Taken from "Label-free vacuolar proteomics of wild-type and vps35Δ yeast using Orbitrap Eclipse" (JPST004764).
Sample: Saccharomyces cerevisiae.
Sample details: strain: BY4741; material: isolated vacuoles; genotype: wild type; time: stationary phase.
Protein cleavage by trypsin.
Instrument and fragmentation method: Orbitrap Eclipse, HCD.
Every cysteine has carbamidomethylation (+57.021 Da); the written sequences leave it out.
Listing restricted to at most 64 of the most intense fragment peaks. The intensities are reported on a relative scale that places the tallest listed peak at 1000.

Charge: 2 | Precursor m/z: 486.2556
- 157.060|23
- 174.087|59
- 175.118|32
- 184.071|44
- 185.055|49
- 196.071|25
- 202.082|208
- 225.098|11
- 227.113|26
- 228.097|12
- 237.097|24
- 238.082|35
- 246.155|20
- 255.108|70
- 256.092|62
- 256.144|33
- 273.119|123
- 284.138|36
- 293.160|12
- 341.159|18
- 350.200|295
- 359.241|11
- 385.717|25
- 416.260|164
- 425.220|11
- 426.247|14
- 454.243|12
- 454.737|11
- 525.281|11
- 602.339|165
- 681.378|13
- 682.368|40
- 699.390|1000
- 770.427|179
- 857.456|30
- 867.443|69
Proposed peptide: NSAPWGLAR
How sure: 0.99
Modified residues: none
Elemental formula: C43H66N14O12
Species: Saccharomyces cerevisiae
Measured neutral mass: 970.497 Da
Peptide ends: one end was not made by the enzyme
Residues whose order the peaks leave open: none
Marked peaks: 175.118: y1, 246.155: y2, 359.241: y3, 416.260: y4, 602.339: y5, 699.390: y6, 350.200: y6(2+), 770.427: y7, 385.717: y7(2+), 857.456: y8, 202.082: b2, 273.119: b3, 293.160: y5-NH3(2+), 682.368: y6-NH3, 184.071: b2-H2O, 185.055: b2-NH3, 255.108: b3-H2O, 256.092: b3-NH3, 174.087: a2, 256.144: int(PW-CO), 284.138: int(PW), 341.159: int(PWG), 454.243: int(PWGL), 525.281: int(PWGLA)